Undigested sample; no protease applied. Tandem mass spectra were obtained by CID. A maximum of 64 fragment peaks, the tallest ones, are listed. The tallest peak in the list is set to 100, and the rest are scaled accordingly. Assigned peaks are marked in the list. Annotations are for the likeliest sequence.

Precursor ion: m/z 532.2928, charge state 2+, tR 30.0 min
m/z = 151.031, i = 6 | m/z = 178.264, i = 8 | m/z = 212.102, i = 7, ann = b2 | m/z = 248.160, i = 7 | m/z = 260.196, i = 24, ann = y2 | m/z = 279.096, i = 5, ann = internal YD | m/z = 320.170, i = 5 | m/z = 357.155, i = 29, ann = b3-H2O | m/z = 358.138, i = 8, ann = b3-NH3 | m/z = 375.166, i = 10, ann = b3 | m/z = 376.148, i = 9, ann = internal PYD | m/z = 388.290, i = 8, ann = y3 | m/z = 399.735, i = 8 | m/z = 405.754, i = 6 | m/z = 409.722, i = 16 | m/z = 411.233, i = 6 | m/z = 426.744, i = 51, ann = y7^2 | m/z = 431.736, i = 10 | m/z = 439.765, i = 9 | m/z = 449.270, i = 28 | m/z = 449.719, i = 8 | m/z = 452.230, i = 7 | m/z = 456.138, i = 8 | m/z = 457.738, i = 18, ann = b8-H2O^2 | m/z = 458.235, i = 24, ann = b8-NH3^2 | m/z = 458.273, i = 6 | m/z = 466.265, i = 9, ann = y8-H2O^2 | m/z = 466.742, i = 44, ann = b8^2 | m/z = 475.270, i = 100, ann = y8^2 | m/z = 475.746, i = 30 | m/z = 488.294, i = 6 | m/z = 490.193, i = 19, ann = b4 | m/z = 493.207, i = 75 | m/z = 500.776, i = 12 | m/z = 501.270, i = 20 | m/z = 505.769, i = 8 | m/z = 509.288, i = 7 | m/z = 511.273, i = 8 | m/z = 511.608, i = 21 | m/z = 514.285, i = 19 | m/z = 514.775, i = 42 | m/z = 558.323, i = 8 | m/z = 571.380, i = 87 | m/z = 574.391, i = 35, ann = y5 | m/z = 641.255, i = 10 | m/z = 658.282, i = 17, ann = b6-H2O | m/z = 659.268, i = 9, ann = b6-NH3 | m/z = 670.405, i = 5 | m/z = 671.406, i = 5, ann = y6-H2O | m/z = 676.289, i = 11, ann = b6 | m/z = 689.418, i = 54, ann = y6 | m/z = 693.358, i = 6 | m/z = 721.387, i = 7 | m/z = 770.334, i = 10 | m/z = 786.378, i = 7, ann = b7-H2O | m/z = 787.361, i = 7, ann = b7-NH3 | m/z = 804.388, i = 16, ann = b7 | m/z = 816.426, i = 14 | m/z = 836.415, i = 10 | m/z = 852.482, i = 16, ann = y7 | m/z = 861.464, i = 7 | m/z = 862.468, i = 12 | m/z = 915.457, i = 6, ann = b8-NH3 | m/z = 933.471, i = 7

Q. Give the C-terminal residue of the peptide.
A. L/I, that is, leucine or isoleucine.

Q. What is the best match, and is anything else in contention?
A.
1. NPYDSVKKI, 99%

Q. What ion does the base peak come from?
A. The ion at m/z 475.270 is y8^2, corresponding to the last 8 residues (PYDSVKKI), charge 2+.

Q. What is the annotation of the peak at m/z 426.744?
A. mz=426.744; ion=y7^2; description=the last 7 residues (YDSVKKI), charge 2+